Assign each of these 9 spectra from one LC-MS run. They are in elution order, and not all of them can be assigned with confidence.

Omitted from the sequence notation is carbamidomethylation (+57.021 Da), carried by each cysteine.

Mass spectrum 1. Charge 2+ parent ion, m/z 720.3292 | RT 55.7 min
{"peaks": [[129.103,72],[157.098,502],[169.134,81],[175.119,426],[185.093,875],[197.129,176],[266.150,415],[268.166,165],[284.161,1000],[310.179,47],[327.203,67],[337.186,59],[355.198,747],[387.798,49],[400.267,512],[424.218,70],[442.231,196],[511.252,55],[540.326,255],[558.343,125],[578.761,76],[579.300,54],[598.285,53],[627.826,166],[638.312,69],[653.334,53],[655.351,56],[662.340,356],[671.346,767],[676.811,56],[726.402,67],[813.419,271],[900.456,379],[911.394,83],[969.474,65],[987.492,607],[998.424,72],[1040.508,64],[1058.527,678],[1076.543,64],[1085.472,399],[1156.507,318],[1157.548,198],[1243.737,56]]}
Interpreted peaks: 157.098 a2, 169.134 int(PV-CO), 175.119 y1, 185.093 b2, 197.129 int(PV), 266.150 b3-H2O, 268.166 int(PVA), 284.161 b3, 327.203 a4, 337.186 b4-H2O, 355.198 b4, 400.267 y3, 424.218 b5-H2O, 442.231 b5, 511.252 b6-H2O, 540.326 y5-H3PO4, 578.761 y11^2, 579.300 y12-H3PO4^2, 598.285 b7-H2O, 627.826 y13-H3PO4^2, 638.312 y5, 655.351 y6-H3PO4, 671.346 prec-H3PO4^2, 676.811 y13^2, 726.402 y7-H3PO4, 813.419 y8-H3PO4, 900.456 y9-H3PO4, 911.394 y8, 987.492 y10-H3PO4, 998.424 y9, 1058.527 y11-H3PO4, 1085.472 y10, 1156.507 y11
Assignment: SPVASSSADAS(ph)PKR (firm)
Modifications: phosphorylation on S11
Calculated monoisotopic mass: 1438.6453 Da
Backbone bonds with an ion: 9 of 13
Protein: HMG (hmg-11, G5EEL9)
Location: 81-94
Organism: Caenorhabditis elegans
Stretches of unproven order: S7-D9, A10-S11, P12-K13

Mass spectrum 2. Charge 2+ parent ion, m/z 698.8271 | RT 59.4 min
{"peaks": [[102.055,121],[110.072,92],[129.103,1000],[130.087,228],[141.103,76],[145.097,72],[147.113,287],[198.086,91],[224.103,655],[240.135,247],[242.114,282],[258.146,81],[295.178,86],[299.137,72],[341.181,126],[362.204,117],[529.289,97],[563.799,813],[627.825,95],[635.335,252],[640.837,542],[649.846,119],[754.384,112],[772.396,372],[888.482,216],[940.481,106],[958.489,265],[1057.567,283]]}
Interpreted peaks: 110.072 H immonium, 129.103 y1-H2O, 130.087 y1-NH3, 145.097 a2, 147.113 y1, 242.114 b3-H3PO4, 258.146 y2-NH3, 341.181 b4-H3PO4, 362.204 y3, 529.289 y10^2, 563.799 y11-H3PO4^2, 635.335 y6, 649.846 prec-H3PO4^2, 754.384 y7-H2O, 772.396 y7, 940.481 y9-H2O, 958.489 y9, 1057.567 y10
Assignment: ATS(ph)VSVHSSVSQK (firm)
Modifications: phosphorylation on S3
Calculated monoisotopic mass: 1395.6395 Da
Backbone bonds with an ion: 6 of 12
Protein: ZM domain-containing protein (hpo-34, K8FDY0)
Location: 95-107
Organism: Caenorhabditis elegans
Stretches of unproven order: A1-S3, S5-V6, S8-V10, S11-Q12

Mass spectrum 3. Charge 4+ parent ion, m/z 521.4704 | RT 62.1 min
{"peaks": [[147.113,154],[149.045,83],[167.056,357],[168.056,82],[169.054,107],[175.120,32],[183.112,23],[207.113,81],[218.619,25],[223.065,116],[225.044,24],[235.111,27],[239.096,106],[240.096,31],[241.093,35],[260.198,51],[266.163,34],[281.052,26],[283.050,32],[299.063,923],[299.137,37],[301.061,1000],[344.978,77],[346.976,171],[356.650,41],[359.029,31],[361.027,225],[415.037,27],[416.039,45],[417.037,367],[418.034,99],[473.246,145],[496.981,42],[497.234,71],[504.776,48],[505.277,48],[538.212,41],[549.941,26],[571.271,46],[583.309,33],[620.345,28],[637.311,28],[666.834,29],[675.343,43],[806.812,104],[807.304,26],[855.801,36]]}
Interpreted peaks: 147.113 y1, 260.198 y2, 266.163 b2, 299.137 b5^2, 356.650 b6^2, 496.981 prec-H3PO4^4, 497.234 prec-H3PO4^4+i, 571.271 y9^2, 637.311 y11-H3PO4^2, 806.812 b14-H3PO4^2, 855.801 b14^2
Assignment: HKSEDDDDTRNS(ph)DDILK (fair); alternatively HKSEDDDDT(ph)RNSDDILK (speculative)
Localization is not certain.
Protein: NAD-dependent protein deacetylase sir-2.1 (sir-2.1, Q21921)
Location: 463-479
Organism: Caenorhabditis elegans

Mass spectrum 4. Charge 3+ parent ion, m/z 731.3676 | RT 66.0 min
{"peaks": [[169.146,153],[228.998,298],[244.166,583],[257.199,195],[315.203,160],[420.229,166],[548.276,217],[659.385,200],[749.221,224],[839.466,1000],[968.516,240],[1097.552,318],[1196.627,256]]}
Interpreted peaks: 839.466 y15^2, 1097.552 y9, 1196.627 y10
Assignment: YGIT(ph)PLLSAVWEGHRDAVK (tentative); alternatively Y(ph)GITPLLSAVWEGHRDAVK (speculative)
Localization is not certain.

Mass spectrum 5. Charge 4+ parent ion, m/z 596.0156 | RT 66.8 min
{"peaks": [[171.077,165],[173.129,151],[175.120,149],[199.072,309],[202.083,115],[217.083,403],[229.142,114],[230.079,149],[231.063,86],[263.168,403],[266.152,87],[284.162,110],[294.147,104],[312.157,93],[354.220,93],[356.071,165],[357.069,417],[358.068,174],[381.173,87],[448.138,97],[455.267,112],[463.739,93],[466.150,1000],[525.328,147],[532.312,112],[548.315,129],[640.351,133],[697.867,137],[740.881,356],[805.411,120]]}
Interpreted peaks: 175.120 y1, 199.072 b2-H2O, 217.083 b2, 263.168 y4^2, 312.157 b3-H2O, 354.220 y6-H3PO4^2, 525.328 y4, 532.312 y9-H3PO4^2, 640.351 y11-H3PO4^2, 740.881 y13-H3PO4^2, 805.411 y6
Assignment: ESINDDESNSENNKLS(ph)PPRR (good)
Modifications: phosphorylation on S16
Calculated monoisotopic mass: 2380.0292 Da
Backbone bonds with an ion: 4 of 19
Protein: Transcription factor nsy-7 (nsy-7, H2KYW5)
Location: 63-82
Organism: Caenorhabditis elegans
Stretches of unproven order: E1-S2, I3-K14, L15-S16, P17-R19

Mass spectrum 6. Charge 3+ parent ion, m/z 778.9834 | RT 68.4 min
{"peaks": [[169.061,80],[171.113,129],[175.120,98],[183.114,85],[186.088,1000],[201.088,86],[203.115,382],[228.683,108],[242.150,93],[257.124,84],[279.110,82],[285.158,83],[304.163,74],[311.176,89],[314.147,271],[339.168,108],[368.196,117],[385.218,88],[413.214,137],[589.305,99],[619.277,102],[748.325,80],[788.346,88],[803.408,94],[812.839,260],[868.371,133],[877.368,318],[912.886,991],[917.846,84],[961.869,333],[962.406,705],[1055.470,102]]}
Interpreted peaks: 171.113 int(VA), 175.120 y1, 186.088 b3, 201.088 int(AE), 257.124 int(AGQ), 285.158 int(GQV), 304.163 y2, 314.147 b4, 385.218 a5, 413.214 b5, 589.305 y4, 619.277 y10-H3PO4^2, 748.325 y12-H3PO4^2, 812.839 y13-H3PO4^2, 877.368 y14-H3PO4^2, 912.886 y15-H3PO4^2, 917.846 y14-NH3^2, 961.869 y15^2, 962.406 y16-H3PO4^2
Assignment: GAGQVAEEEEGS(ph)ETYEERER (fair); alternatively GAGQVAEEEEGSET(ph)YEERER (speculative)
Localization is not certain.
Protein: HECT-type E3 ubiquitin transferase (eel-1, U4PBY0)
Location: 2380-2399
Organism: Caenorhabditis elegans

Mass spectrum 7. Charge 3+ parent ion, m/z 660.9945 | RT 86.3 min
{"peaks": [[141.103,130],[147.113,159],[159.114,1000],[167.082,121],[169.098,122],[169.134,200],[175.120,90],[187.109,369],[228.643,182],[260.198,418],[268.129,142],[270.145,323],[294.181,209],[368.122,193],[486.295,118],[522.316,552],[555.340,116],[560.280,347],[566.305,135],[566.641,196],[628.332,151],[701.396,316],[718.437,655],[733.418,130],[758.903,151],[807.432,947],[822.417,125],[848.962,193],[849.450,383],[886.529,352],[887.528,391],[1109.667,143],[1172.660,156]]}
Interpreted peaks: 147.113 y1, 159.114 a2, 169.098 b2-H2O, 187.109 b2, 260.198 y2, 270.145 b3-H3PO4, 368.122 b3, 486.295 y4, 555.340 y9^2, 628.332 prec-H3PO4^3, 701.396 y11^2, 758.903 y12^2, 807.432 y13^2, 848.962 y14-H3PO4^2, 1109.667 y9
Assignment: SVT(ph)PDYEPLRKEPELK (good); alternatively S(ph)VTPDYEPLRKEPELK (speculative)
Localization is not certain.
Modifications: phosphorylation on T3
Calculated monoisotopic mass: 1979.9605 Da
Backbone bonds with an ion: 8 of 15
Protein: Calcineurin-interacting protein 2 (cnp-2, Q9U2D6)
Location: 111-126
Organism: Caenorhabditis elegans
Stretches of unproven order: S1-V2, Y6-E7, P8-E12, P13-E14

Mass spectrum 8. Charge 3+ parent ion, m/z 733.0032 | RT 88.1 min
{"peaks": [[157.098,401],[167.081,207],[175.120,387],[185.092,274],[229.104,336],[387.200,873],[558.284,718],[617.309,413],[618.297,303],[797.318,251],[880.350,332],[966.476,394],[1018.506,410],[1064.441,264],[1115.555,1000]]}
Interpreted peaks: 157.098 int(PS-CO), 167.081 int(PS-H2O), 175.120 y1, 185.092 int(PS), 387.200 y3, 558.284 y11^2, 617.309 y5, 797.318 b7, 1018.506 y10, 1064.441 b10-H2O, 1115.555 y11
Assignment: SARSS(ph)LDTPSPSGGSLMVPDR (speculative); alternatively SARS(ph)SLDTPSPSGGSLMVPDR (speculative); alternatively S(ph)ARSSLDTPSPSGGSLMVPDR (speculative); alternatively SARSSLDT(ph)PSPSGGSLMVPDR (speculative)
Localization is not certain.
Protein: 1-phosphatidylinositol 4,5-bisphosphate phosphodiesterase beta egl-8 (egl-8, G5EBH0)
Location: 582-602
Organism: Caenorhabditis elegans

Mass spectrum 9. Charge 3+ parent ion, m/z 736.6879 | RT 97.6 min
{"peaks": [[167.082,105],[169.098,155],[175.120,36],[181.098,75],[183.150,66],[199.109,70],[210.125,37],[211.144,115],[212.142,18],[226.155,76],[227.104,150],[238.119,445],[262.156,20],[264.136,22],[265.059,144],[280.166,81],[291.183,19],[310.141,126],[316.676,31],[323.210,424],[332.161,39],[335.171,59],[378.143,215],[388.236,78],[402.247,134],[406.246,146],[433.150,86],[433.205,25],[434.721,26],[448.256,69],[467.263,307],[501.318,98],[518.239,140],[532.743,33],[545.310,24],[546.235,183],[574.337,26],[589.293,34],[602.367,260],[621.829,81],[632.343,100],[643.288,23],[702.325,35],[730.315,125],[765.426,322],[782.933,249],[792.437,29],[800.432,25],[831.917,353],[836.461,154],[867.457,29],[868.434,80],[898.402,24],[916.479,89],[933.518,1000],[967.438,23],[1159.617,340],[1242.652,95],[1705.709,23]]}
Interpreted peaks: 169.098 int(PA), 175.120 y1, 183.150 a2, 199.109 int(PE-CO), 211.144 b2, 226.155 int(PK), 227.104 int(PE), 265.059 int(PS(ph)), 280.166 b3-H3PO4, 323.210 int(PPK), 332.161 int(PAY), 378.143 b3, 402.247 y3, 433.150 int(PS(ph)PA), 434.721 b8^2, 448.256 b5-H3PO4, 467.263 y8^2, 501.318 y4, 518.239 a5, 545.310 b6-H3PO4, 546.235 b5, 589.293 b11-H3PO4^2, 602.367 y5, 621.829 y11-H3PO4^2, 643.288 b6, 730.315 int(PPKT(ph)PE), 765.426 y6, 782.933 y14-H3PO4^2, 831.917 y14^2, 836.461 y7, 868.434 b8, 933.518 y8, 1159.617 y10, 1242.652 y11-H3PO4
Assignment: LPS(ph)PAPPKT(ph)PEPAYTVLNR (firm)
Modifications: phosphorylation on S3 and phosphorylation on T9
Calculated monoisotopic mass: 2207.0429 Da
Backbone bonds with an ion: 13 of 18
Protein: Intermediate Filament Organize (ifo-1, Q20330)
Location: 407-425
Organism: Caenorhabditis elegans
Stretches of unproven order: L1-P2, P4-A5, P7-K8, P10-E11, L17-N18

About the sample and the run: Biological source: Caenorhabditis elegans. Young adult worms sonicated in PTS buffer; biotinylated proteins enriched on streptavidin agarose; reduced, alkylated, trypsin digested, detergent removed, C18 desalted. Experimental condition: material: whole animals, neuronal proteins labelled by TurboID; genotype: pan-neuronal pkc-1(A160E) gain of function; pan-neuronal TurboID; time: young adult; extract: streptavidin-enriched proteins, phosphopeptides. Enzyme used for proteolysis: trypsin. Fragmentation was carried out by HCD, with Q Exactive HF as the instrument.